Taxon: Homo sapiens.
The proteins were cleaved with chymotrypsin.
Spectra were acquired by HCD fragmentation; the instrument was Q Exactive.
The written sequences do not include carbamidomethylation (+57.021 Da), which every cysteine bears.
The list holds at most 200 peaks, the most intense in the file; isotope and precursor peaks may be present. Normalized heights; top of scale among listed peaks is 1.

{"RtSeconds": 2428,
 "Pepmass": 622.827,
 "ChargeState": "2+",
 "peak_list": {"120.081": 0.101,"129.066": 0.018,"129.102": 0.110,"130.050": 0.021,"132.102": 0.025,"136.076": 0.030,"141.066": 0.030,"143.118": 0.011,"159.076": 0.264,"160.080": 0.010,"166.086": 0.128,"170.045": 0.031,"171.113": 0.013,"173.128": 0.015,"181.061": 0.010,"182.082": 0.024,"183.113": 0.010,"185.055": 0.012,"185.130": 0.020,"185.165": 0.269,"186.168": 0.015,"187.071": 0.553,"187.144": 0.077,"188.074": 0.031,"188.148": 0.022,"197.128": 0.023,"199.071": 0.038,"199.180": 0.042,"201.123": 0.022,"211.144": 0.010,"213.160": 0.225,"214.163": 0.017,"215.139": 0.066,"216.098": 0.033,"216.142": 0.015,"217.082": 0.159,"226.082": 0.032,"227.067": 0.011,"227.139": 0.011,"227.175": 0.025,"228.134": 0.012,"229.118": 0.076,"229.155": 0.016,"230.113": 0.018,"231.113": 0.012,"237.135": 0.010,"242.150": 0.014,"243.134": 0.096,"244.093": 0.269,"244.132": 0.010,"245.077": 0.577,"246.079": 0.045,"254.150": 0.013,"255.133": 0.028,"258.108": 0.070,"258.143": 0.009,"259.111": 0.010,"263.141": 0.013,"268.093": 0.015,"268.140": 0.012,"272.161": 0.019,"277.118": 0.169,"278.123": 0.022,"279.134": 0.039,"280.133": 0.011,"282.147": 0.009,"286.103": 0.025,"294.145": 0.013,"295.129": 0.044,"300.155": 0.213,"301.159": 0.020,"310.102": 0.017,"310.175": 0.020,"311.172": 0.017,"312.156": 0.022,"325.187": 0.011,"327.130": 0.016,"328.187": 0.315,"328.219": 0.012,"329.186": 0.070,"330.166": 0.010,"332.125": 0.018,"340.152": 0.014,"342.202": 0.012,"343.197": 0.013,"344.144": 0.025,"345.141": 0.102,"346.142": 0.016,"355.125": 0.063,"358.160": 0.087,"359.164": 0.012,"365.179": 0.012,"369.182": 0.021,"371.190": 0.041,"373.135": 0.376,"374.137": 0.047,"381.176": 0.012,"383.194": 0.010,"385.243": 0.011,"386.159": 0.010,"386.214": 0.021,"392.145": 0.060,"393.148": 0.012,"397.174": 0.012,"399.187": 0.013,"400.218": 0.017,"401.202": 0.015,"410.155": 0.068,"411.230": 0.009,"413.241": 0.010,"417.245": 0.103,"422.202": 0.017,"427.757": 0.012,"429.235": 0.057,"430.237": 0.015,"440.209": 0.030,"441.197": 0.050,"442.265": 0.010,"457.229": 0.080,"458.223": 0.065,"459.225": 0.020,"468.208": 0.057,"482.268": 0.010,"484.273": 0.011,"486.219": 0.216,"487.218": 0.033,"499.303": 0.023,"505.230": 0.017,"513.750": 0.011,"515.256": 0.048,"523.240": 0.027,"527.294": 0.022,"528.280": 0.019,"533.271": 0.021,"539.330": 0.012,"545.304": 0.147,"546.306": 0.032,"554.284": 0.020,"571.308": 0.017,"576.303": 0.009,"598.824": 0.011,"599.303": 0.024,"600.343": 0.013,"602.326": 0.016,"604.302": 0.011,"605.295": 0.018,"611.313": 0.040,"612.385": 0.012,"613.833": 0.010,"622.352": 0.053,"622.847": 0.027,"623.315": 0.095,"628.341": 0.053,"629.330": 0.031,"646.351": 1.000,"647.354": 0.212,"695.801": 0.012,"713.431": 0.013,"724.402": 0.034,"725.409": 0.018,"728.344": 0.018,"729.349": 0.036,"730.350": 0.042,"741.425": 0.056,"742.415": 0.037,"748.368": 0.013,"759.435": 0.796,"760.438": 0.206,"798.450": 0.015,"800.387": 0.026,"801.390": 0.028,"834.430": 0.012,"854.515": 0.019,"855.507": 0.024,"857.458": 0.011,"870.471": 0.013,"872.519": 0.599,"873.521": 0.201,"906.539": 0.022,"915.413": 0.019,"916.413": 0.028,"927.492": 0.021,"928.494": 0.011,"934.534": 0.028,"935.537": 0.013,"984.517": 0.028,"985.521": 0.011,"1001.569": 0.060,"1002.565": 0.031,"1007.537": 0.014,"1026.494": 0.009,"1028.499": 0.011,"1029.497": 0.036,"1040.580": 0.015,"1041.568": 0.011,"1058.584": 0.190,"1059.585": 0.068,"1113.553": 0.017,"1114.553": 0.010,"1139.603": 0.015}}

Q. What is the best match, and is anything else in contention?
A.
#1 DAGELITQREL | 0.99

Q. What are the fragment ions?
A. int. AG = 129.066, y1 = 132.102, a2 = 159.076, a2 iso1 = 160.080, b2 = 187.071, int. IT-CO = 187.144, b2 iso1 = 188.074, int. IT-CO iso1 = 188.148, int. IT-H2O = 197.128, int. LI-CO = 199.180, int. IT = 215.139, a3 = 216.098, int. IT iso1 = 216.142, b3-H2O = 226.082, int. LI = 227.175, int. TQ = 230.113, y2-H2O = 243.134, b3 = 244.093, int. AGE = 258.108, int. AGE iso1 = 259.111, int. GEL-H2O = 282.147, int. GEL = 300.155, int. GEL iso1 = 301.159, int. ITQ-H2O = 325.187, int. ITQ = 343.197, a4 = 345.141, a4 iso1 = 346.142, b4-H2O = 355.125, int. AGEL = 371.190, b4 = 373.135, b4 iso1 = 374.137, int. TQR = 386.214, y3-NH3 = 400.218, int. GELI = 413.241, y3 = 417.245, y7-H2O 2+ = 427.757, a5 = 458.223, a5 iso1 = 459.225, b5-H2O = 468.208, b5 = 486.219, b5 iso1 = 487.218, int. TQRE = 515.256, y4-H2O = 527.294, y4-NH3 = 528.280, y4 = 545.304, y4 iso1 = 546.306, a6 = 571.308, b6 = 599.303, y5-H2O = 628.341, y5-NH3 = 629.330, y5 = 646.351, y5 iso1 = 647.354, y6-H2O = 741.425, y6-NH3 = 742.415, y6 = 759.435, y6 iso1 = 760.438, y7-H2O = 854.515, y7 = 872.519, y7 iso1 = 873.521, b9 = 984.517, b9 iso1 = 985.521, y8 = 1001.569, y8 iso1 = 1002.565, y9-H2O = 1040.580, y9 = 1058.584, y9 iso1 = 1059.585, b10 = 1113.553, b10 iso1 = 1114.553

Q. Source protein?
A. Prohibitin 1 (PHB1, P35232), residues 135 to 145.

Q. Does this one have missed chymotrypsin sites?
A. Missed cleavages: 1; C-terminal to L5.

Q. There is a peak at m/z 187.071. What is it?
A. The peak at m/z 187.071 belongs to b2, i.e. the first 2 residues (DA), charge 1+.